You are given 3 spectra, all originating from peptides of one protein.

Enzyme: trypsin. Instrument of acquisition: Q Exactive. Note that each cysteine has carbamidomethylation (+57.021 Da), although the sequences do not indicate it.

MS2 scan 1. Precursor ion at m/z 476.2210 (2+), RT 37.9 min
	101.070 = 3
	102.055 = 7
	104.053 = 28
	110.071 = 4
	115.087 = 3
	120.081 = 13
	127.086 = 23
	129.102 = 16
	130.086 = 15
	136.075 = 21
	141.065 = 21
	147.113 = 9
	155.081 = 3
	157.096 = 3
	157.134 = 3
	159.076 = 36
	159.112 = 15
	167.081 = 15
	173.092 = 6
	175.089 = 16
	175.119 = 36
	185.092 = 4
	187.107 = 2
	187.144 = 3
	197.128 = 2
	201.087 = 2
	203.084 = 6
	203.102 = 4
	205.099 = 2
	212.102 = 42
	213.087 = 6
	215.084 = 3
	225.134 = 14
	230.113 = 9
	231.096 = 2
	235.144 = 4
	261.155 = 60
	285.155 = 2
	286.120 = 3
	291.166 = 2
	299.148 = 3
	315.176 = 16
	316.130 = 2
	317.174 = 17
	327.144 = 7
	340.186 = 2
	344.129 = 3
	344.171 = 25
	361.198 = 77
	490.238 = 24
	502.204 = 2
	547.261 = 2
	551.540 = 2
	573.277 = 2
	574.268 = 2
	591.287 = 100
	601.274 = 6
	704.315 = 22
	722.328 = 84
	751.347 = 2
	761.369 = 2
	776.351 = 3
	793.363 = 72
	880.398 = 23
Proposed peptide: ASAMTEWR, 99%
Assignments: 175.119 is y(1) +R | 361.198 is y(2) +W | 490.238 is y(3) +E | 591.287 is y(4) +T | 722.328 is y(5) +M | 793.363 is y(6) +A | 880.398 is y(7) +S | 159.076 is b(2) +AS | 230.113 is b(3) +A | 344.171 is y(2)-NH3 | 573.277 is y(4)-H2O | 704.315 is y(5)-H2O | 141.065 is b(2)-H2O | 212.102 is b(3)-H2O | 175.089 is internal AM-CO | 203.084 is internal AM | 203.102 is internal TE-CO | 213.087 is internal TE-H2O | 231.096 is internal TE | 316.130 is internal EW | 102.055 is imm E | 104.053 is imm M

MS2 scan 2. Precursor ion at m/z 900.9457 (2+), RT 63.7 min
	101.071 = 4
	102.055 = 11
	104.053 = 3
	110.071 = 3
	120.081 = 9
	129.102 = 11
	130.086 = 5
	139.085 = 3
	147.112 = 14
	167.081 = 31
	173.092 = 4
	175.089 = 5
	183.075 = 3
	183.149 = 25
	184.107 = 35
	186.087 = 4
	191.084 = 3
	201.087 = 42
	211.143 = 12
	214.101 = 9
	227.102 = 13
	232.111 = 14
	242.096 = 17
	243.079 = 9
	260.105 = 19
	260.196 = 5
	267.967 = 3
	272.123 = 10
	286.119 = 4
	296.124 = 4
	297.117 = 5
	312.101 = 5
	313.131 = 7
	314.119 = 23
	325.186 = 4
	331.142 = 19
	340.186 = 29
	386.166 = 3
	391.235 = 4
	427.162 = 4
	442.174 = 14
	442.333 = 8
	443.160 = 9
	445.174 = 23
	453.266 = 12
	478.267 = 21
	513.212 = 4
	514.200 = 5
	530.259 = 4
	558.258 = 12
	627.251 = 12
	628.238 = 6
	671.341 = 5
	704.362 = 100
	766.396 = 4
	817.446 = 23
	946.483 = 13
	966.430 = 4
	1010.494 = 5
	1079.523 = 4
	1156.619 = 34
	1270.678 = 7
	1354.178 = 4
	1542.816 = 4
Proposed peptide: QMAEANPIELPESMIK, 99%
Assignments: 147.112 is y(1) +K | 260.196 is y(2) +I | 391.235 is y(3) +M | 478.267 is y(4) +S | 704.362 is y(6) +PE | 817.446 is y(7) +L | 946.483 is y(8) +E | 1156.619 is y(10) +PI | 260.105 is b(2) +QM | 331.142 is b(3) +A | 129.102 is y(1)-H2O | 130.086 is y(1)-NH3 | 242.096 is b(2)-H2O | 243.079 is b(2)-NH3 | 313.131 is b(3)-H2O | 314.119 is b(3)-NH3 | 442.174 is b(4)-H2O | 443.160 is b(4)-NH3 | 513.212 is b(5)-H2O | 627.251 is b(6)-H2O | 628.238 is b(6)-NH3 | 966.430 is b(9)-H2O | 1079.523 is b(10)-H2O | 101.071 is a(1) | 232.111 is a(2) | 173.092 is internal AE-CO | 183.075 is internal AE-H2O | 183.149 is internal PI-CO | 186.087 is internal AN | 201.087 is internal AE | 211.143 is internal PI | 227.102 is internal PE | 272.123 is internal AEA | 325.186 is internal NPI | 340.186 is internal PIE | 386.166 is internal AEAN | 445.174 is internal PESM | 453.266 is internal PIEL | 558.258 is internal PESMI | 102.055 is imm E | 104.053 is imm M

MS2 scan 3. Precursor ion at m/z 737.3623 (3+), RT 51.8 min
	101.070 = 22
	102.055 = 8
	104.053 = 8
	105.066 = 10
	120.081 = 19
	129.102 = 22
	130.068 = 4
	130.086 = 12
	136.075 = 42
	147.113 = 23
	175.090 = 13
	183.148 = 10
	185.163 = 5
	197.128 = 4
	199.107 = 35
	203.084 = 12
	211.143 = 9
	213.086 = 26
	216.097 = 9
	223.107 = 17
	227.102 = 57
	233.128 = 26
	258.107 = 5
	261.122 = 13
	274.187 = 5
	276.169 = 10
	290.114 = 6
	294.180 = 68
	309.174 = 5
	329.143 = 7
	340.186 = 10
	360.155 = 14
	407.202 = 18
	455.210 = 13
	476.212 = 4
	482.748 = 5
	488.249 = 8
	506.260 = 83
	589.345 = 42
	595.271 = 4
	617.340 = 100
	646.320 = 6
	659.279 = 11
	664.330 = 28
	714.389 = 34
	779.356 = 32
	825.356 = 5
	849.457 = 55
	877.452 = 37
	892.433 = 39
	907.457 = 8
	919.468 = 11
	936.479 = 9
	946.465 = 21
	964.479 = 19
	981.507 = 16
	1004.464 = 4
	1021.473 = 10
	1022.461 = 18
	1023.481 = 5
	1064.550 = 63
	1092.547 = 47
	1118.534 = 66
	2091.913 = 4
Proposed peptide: YSRPLPYSQPELDGTPDFK, 99%
Assignments: 147.113 is y(1) +K | 294.180 is y(2) +F | 506.260 is y(4) +PD | 664.330 is y(6) +GT | 779.356 is y(7) +D | 892.433 is y(8) +L | 1021.473 is y(9) +E | 1118.534 is y(10) +P | 407.202 is b(3) +YSR | 617.340 is b(5) +PL | 309.174 is b(5)²⁺ | 714.389 is b(6) +P | 877.452 is b(7) +Y | 964.479 is b(8) +S | 482.748 is b(8)²⁺ | 1092.547 is b(9) +Q | 129.102 is y(1)-H2O | 130.086 is y(1)-NH3 | 276.169 is y(2)-H2O | 488.249 is y(4)-H2O | 646.320 is y(6)-H2O | 1004.464 is y(9)-NH3 | 946.465 is b(8)-H2O | 1023.481 is b(18)-H2O²⁺ | 223.107 is a(2) | 589.345 is a(5) | 849.457 is a(7) | 1064.550 is a(9) | 183.148 is internal PL-CO | 199.107 is internal TP | 211.143 is internal PL | 213.086 is internal PD | 216.097 is internal SQ | 227.102 is internal PE | 233.128 is internal PY-CO | 261.122 is internal PY | 340.186 is internal PEL | 360.155 is internal PDF | 455.210 is internal PELD | 476.212 is internal PYSQ | 101.070 is imm Q | 102.055 is imm E | 120.081 is imm F | 136.075 is imm Y

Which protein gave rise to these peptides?
Trigger factor (tig, A0AA87TGH7, Treponema medium).

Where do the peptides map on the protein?
YSRPLPYSQPELDGTPDFK (87-105), QMAEANPIELPESMIK (303-318), ASAMTEWR (353-360).

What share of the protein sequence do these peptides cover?
Out of 463 residues, 43; that is 9%.